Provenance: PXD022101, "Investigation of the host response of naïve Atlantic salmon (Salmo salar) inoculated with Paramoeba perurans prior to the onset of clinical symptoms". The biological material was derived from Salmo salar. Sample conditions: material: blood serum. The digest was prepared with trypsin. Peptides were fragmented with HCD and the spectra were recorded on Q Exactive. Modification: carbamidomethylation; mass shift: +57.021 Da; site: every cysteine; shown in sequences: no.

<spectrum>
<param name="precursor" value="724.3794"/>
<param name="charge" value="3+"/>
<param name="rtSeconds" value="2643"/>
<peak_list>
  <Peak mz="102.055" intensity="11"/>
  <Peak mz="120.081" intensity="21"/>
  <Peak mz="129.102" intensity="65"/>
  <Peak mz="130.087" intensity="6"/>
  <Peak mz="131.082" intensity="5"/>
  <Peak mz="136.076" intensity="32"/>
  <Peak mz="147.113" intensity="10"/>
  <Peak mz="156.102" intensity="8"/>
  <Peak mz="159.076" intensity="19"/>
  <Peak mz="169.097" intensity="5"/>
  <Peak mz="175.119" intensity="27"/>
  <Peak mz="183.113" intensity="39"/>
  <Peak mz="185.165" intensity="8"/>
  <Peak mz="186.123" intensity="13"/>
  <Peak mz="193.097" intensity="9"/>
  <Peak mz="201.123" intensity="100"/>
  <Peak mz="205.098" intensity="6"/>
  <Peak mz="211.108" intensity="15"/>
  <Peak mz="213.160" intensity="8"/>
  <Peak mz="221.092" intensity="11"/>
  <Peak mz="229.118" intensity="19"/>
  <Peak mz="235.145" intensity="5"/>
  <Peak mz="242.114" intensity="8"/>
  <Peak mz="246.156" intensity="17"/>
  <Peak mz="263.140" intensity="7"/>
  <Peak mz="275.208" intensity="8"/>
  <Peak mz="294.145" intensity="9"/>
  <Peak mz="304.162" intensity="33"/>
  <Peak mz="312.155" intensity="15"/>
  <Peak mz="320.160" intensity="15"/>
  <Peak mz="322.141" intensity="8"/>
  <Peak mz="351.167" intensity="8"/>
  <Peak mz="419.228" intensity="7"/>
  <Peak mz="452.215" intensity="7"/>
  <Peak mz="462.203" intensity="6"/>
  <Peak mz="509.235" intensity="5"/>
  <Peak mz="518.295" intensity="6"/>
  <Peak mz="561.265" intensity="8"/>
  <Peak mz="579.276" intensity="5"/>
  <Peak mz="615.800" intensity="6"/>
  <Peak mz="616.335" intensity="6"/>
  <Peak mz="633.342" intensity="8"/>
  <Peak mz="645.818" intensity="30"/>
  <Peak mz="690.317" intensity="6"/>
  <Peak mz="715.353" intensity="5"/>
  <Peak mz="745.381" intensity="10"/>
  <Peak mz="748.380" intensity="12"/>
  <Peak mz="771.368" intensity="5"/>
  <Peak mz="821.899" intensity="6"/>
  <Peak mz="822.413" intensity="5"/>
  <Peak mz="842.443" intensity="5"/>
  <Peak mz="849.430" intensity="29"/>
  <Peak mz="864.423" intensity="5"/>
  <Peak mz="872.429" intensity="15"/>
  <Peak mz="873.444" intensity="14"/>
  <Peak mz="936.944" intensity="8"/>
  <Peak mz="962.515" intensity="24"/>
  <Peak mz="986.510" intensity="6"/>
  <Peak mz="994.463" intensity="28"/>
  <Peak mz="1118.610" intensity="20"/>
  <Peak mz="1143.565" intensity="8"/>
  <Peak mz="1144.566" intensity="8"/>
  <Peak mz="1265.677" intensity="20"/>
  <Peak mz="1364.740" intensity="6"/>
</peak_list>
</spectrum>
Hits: {"EVTGTGYVVFGVITTENEKK": "confident, 99%"}
Calculated monoisotopic mass: 2170.1158 Da | Explained intensity: 60% | Bonds covered: 11 of 19 | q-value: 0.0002 | Observed mass: 2170.116 Da | Residues the ladder does not order: E1-V2, T3-T5, G6-V8, G11-V12, T15-E16, N17-E18
Marked peaks:
- 147.113: y1
- 275.208: y2
- 518.295: y4
- 748.380: y6
- 849.430: y7
- 962.515: y8
- 1118.610: y10
- 1265.677: y11
- 633.342: y11^2
- 1364.740: y12
- 842.443: y15^2
- 229.118: b2
- 129.102: y1-18
- 130.087: y1-17
- 211.108: b2-18
- 312.155: b3-18
- 690.317: b7-18
- 102.055: a1
- 201.123: a2
- 131.082: internal TG-28
- 159.076: internal TG
- 185.165: internal VI-28
- 193.097: internal GY-28
- 205.098: internal FG
- 213.160: internal VI
- 221.092: internal GY
- 235.145: internal YV-28
- 263.140: internal YV
- 320.160: internal GYV
- 322.141: internal TGY
- 419.228: internal GYVV
- 120.081: imm. F
- 136.076: imm. Y